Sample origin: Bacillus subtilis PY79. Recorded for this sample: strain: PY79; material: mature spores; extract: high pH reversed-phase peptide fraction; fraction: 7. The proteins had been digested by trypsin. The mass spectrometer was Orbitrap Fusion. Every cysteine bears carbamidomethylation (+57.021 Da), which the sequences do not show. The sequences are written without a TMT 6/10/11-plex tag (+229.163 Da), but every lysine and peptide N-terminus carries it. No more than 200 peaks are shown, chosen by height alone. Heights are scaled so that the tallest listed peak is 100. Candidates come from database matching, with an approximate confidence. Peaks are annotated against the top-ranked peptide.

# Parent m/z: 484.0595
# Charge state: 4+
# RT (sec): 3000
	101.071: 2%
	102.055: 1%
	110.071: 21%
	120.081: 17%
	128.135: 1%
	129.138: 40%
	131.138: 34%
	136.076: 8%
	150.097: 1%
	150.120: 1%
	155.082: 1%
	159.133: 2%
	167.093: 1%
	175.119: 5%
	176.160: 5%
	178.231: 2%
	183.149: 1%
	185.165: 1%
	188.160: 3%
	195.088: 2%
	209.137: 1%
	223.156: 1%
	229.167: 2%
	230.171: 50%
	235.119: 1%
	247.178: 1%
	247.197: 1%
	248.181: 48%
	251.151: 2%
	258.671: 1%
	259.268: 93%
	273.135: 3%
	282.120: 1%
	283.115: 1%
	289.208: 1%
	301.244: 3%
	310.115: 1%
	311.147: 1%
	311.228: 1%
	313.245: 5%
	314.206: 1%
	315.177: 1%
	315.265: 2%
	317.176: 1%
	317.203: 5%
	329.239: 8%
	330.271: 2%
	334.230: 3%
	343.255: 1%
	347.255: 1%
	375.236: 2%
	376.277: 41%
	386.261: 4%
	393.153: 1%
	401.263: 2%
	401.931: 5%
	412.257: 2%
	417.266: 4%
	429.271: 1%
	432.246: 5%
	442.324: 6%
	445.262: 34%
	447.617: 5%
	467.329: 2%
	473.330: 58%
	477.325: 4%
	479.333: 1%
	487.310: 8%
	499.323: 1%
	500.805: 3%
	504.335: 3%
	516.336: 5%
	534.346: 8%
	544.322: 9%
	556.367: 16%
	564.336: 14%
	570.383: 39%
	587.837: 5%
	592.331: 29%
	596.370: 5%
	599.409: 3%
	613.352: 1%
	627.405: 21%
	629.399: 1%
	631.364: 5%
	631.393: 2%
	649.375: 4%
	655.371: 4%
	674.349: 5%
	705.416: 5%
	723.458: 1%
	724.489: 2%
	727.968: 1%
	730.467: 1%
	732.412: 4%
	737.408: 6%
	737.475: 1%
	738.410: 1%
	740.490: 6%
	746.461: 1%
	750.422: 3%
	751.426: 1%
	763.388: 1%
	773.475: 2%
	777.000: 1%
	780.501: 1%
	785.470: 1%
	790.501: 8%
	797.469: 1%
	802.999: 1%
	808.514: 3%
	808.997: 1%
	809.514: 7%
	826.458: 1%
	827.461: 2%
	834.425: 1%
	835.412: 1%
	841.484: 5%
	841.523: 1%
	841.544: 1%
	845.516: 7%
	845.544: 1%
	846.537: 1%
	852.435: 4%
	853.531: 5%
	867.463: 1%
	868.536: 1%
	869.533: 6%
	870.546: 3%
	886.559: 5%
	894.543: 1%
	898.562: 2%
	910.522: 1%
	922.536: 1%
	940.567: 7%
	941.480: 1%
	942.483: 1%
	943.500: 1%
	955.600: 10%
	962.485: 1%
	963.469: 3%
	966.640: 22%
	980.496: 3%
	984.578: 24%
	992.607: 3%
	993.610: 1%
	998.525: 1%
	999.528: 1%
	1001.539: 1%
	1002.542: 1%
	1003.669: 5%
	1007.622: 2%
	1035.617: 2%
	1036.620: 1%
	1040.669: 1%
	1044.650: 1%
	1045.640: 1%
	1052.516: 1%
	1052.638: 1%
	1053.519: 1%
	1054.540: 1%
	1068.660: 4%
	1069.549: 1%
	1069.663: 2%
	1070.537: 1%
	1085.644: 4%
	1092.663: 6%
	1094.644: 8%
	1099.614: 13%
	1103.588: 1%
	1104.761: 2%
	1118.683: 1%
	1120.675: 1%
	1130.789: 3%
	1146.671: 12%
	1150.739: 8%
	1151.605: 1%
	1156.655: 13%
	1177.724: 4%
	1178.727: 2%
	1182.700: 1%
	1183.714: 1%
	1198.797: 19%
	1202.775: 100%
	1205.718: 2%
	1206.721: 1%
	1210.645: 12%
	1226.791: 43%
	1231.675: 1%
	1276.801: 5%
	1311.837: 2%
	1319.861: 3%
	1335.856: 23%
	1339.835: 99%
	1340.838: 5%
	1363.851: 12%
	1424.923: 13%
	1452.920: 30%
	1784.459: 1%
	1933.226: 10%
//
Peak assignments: 376.28 (y1), 473.33 (y2), 570.38 (y3), 746.46 (y9^2), 803.00 (y10^2), 329.24 (b1), 442.32 (b2), 556.37 (b3), 627.41 (b4), 740.49 (b5), 869.53 (b6), 1226.79 (b7), 1363.85 (b8), 723.46 (b5-NH3), 301.24 (a1), 599.41 (a4), 1198.80 (a7), 1335.86 (a8), 1933.23 (prec), 412.26 (int. LNAI), 102.06 (imm. E), 110.07 (imm. H), 230.17 (tag ion), 128.14 (reporter ion), 129.14 (reporter ion), 131.14 (reporter ion)
Leading candidate: VLNAIEKHPPK (secure, 99%)
Modified residues: only the fixed ones | Molecular formula: C81[13C]12H156N19[15N]3O21 | Theoretical neutral mass: 1932.2129 Da | Error: -2.1 ppm | Bond coverage: 10 of 10 | From protein: Putative amidohydrolase YtcJ (ytcJ, O34355) | Organism: Bacillus subtilis | Observed mass: 1932.209 Da | Stretches of unproven order: none